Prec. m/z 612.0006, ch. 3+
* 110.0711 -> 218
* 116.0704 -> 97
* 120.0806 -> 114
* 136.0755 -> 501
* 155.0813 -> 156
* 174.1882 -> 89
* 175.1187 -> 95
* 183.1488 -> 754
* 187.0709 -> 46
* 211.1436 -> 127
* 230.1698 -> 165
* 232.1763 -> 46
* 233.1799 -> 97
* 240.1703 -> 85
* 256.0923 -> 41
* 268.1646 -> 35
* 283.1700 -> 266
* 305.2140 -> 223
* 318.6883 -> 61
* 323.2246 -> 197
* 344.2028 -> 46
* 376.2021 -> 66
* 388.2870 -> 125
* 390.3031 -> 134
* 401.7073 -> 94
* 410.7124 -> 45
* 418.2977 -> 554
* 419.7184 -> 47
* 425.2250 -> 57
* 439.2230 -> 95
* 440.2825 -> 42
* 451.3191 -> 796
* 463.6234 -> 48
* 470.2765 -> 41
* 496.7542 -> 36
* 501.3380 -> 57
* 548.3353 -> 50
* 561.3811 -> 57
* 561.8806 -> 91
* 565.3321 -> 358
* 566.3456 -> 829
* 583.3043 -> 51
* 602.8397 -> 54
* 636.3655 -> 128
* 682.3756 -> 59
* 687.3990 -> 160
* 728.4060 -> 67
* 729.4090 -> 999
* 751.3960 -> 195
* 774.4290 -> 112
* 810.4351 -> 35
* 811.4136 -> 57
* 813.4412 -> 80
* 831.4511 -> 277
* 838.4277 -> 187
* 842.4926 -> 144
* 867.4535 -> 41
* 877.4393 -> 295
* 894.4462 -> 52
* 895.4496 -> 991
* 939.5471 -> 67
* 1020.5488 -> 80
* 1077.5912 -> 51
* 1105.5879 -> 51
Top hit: [+304.2071]-IM[+15.9949]ADSGPIYDK[+304.2071], probability 0.99
Modifications: a TMTpro tag on the N-terminus, oxidation on M2 and a TMTpro tag on K11 | Precursor error: -2.2 ppm | Matched intensity: 74% | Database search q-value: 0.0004 | Protein match: Thrombospondin-1 (THBS1, P07996)
Ion assignments: [(136.0755, "immonium Y"), (155.0813, "int GP"), (183.1488, "int PI-CO"), (187.0709, "int AD"), (211.1436, "int PI"), (268.1646, "int GPI"), (305.2140, "tag ion"), (390.3031, "a1"), (418.2977, "b1"), (451.3191, "y1"), (470.2765, "y5^2"), (501.3380, "b2-CH4SO"), (548.3353, "y2-H2O"), (565.3321, "b2"), (566.3456, "y2"), (636.3655, "b3"), (687.3990, "b4-CH4SO"), (729.4090, "y3"), (751.3960, "b4"), (774.4290, "b5-CH4SO"), (810.4351, "a5"), (831.4511, "b6-CH4SO"), (838.4277, "b5"), (842.4926, "y4"), (867.4535, "a6"), (877.4393, "b6-H2O"), (895.4496, "b6"), (939.5471, "y5"), (1077.5912, "a8"), (1105.5879, "b8")]

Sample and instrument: The sample comes from Homo sapiens. Proteins were digested with trypsin. MS instrument: Orbitrap Exploris 480 | fragmentation: HCD.